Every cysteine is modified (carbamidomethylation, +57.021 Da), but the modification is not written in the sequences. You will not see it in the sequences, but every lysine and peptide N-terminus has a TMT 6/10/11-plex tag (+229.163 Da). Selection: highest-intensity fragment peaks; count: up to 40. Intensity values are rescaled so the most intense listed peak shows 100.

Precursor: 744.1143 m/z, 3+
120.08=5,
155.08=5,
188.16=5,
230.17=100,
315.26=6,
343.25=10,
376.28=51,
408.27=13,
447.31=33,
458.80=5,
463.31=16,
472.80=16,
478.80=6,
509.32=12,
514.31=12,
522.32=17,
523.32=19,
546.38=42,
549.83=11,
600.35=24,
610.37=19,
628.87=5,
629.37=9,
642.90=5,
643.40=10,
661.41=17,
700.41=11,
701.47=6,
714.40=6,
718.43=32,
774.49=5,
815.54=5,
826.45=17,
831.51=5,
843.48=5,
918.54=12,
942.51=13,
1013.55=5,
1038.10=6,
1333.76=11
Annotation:
ion	m/z
y1	376.28
y2	447.31
y3	546.38
y4	661.41
y5	718.43
y6	831.51
y7	918.54
b3	815.54
b3^2+	408.27
b4^2+	472.80
b5^2+	523.32
b7^2+	600.35
b9^2+	700.41
y4-H2O	643.40
b5-H2O^2+	514.31
int. PG	155.08
intact tag	230.17
ID: VKEETPGLSIGDVAK, good
PTMs: only the fixed ones
Molecular formula: C91[13C]12H175N20[15N]3O30
Calculated monoisotopic mass: 2229.3189 Da
Mass error: +1.0 ppm
Share of listed intensity explained: 66%
Bond coverage: 11 of 14
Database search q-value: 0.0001
Protein match: High mobility group box 1a (hmgb1a, Q6NX86)
Protein positions: 112-126
Species: Danio rerio
Measured neutral mass: 2229.321 Da
Order taken from the database: V1-E3, P6-G7
Likely co-fragmented peptide: LQNEIDAVK (2+, m/z 744.44): b4 714.40, y5 774.49, b6 942.51, b7 1013.55

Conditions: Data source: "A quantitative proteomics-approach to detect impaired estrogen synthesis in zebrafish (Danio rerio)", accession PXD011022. The biological material was derived from Danio rerio. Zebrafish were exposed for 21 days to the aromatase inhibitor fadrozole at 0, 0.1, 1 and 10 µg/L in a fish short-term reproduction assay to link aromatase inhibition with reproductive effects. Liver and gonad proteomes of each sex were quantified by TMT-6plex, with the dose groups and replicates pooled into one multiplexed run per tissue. Digest: trypsin. Instrument: Q Exactive.